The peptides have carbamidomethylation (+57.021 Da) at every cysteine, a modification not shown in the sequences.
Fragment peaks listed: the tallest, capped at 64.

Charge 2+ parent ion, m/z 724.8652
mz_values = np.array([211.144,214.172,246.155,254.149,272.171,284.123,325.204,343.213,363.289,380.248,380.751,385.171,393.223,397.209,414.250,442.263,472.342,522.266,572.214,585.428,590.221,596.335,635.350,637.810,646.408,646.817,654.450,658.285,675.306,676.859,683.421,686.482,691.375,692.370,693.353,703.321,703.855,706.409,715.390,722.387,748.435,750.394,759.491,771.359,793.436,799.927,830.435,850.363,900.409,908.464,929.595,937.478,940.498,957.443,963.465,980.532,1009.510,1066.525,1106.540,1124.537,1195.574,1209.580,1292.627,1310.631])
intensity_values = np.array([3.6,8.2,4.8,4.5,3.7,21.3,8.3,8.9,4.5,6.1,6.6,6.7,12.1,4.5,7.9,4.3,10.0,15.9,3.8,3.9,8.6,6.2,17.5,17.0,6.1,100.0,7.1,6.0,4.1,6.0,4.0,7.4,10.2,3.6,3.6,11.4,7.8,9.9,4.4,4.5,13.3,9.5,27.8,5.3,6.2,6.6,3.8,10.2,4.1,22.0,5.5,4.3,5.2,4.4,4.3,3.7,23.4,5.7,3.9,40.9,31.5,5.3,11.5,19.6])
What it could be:
1. [+43.0058]-LPADTCLLEFAR (prob. 99%)
PTMs: carbamylation on the N-terminus
Matched intensity: 52%
Cleavages seen: 10 of 11
Source protein: Lysophosphatidylcholine acyltransferase 1 (LPCAT1, Q8NF37)
Taxon: Homo sapiens
Neutral mass: 1447.716 Da
Order taken from the database: A11-R12
What each peak is: y2 246.155 | b2 254.149 | int. PAD 284.123 | int. PADT 385.171 | y3 393.223 | y4 522.266 | y5 635.350 | y11-H2O 2+ 637.810 | y11 2+ 646.817 | int. PADTCL 658.285 | y6 748.435 | y7 908.464 | y8 1009.510 | y9 1124.537 | y10 1195.574 | y11 1292.627

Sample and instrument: Species sampled: Homo sapiens. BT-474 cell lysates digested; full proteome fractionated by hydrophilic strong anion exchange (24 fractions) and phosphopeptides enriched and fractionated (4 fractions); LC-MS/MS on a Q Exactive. Conditions of this sample: strain: BT-474; material: cultured breast cancer cells; extract: full proteome, hydrophilic strong anion exchange fractionation; fraction: 10. The digest was prepared with trypsin. MS/MS fragmentation: HCD.